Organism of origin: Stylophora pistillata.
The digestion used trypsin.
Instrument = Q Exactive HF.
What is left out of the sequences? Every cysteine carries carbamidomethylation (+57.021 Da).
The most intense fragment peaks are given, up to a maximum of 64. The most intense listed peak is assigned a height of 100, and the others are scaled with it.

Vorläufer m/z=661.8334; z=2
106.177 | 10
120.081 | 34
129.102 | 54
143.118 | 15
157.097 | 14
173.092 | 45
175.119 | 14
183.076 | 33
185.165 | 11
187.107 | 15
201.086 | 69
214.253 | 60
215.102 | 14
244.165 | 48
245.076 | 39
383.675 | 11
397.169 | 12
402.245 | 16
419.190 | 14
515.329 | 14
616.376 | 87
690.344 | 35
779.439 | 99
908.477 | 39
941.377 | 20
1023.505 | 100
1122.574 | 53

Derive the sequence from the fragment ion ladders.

With m/z 661.8334 and charge 2+, the precursor has a neutral mass of 1321.652 Da.

y ladder, read from the C-terminal end, beginning with water plus a proton (19.018):
y1 175.119: +156.101 = R
y3 402.245: +227.126 = possibly A + R, or L/I + N, or Q + V
y4 515.329: +113.084 = L/I
y5 616.376: +101.047 = T
y6 779.439: +163.063 = Y
y7 908.477: +129.038 = E
y8 1023.505: +115.028 = D
y9 1122.574: +99.069 = V
MH+ - last y ion: 200.09 = possibly A + E

What the steps support is [gap 200.09]VDEYTL[gap 227.126]R; they leave the rest open. Any L could be I.

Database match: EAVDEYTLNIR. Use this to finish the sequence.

200.09 = EA (calculated 200.080)
227.126 = NI (calculated 227.127)
Calculated mass 1321.651 Da; observed 1321.652 Da.

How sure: 0.99
Labelled peaks:
mz,ion
173.092,a2
175.119,y1
183.076,b2-H2O
187.107,int. VD-CO
201.086,b2
215.102,int. VD
245.076,int. DE
397.169,b4-H2O
402.245,y3
515.329,y4
616.376,y5
779.439,y6
908.477,y7
1023.505,y8
1122.574,y9